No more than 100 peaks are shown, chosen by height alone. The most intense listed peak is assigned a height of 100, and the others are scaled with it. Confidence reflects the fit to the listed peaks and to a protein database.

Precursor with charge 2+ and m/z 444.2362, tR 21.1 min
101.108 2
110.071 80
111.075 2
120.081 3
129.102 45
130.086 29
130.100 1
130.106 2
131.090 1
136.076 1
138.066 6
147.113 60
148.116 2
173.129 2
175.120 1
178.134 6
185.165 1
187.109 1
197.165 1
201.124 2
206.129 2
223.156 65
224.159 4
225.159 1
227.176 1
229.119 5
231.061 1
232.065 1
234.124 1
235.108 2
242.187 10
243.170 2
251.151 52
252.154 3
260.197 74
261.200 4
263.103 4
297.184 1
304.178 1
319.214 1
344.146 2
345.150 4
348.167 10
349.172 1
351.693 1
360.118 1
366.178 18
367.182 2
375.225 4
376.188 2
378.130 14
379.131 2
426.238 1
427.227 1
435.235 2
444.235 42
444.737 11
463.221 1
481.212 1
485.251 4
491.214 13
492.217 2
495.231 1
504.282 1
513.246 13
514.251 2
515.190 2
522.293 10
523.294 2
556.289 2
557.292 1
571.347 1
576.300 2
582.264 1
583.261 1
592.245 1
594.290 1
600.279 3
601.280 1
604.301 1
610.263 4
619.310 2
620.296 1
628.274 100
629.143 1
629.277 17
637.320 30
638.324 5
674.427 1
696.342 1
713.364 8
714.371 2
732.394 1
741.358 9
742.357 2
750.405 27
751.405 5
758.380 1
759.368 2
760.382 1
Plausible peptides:
* HIDFDLK - 0.99
Formula: C41H62N10O12; Error: +3.4 ppm; Share of listed intensity explained: 94%; Protein's organism: Methanococcus maripaludis; Order not shown by the fragments: none
Annotation: 628.27: b5 | 110.07: Imm-H | 260.20: y2 | 223.16: a2 | 147.11: y1 | 251.15: b2 | 129.10: y1-H2O | 444.24: precursor^2 | 637.32: y5 | 130.09: y1-NH3 | 750.41: y6 | 366.18: b3 | 629.28: b5 M+1 | 378.13: int DFD | 513.25: b4 | 491.21: int IDFD | 444.74: precursor^2 M+1 | 522.29: y4 | 348.17: b3-H2O | 242.19: y2-H2O | 741.36: b6 | 713.36: a6 | 229.12: int ID | 751.41: y6 M+1 | 638.32: y5 M+1 | 375.23: y3 | 224.16: a2 M+1 | 261.20: y2 M+1 | 485.25: a4 | 610.26: b5-H2O | 263.10: int DF | 252.15: b2 M+1 | 600.28: a5 | 120.08: Imm-F | 742.36: b6 M+1 | 435.24: precursor-H2O^2 | 101.11: Imm-K | 235.11: int DF-CO | 514.25: b4 M+1 | 367.18: b3 M+1 | 148.12: y1 M+1 | 523.29: y4 M+1 | 243.17: y2-NH3 | 111.08: Imm-H M+1 | 619.31: y5-H2O | 130.11: y1-H2O M+1 | 201.12: int ID-CO | 379.13: int DFD M+1 | 376.19: int IDF | 714.37: a6 M+1 | 492.22: int IDFD M+1 | 732.39: y6-H2O | 504.28: y4-H2O | 620.30: y5-NH3 | 131.09: y1-NH3 M+1 | 349.17: b3-H2O M+1 | 495.23: b4-H2O | 601.28: a5 M+1

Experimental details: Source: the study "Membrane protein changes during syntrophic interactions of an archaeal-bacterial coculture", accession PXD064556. The study's record names Nitratidesulfovibrio vulgaris str. Hildenborough and Methanococcus maripaludis S2. Digestion enzyme: trypsin. The instrument was Orbitrap Exploris 480, and the fragmentation method was HCD.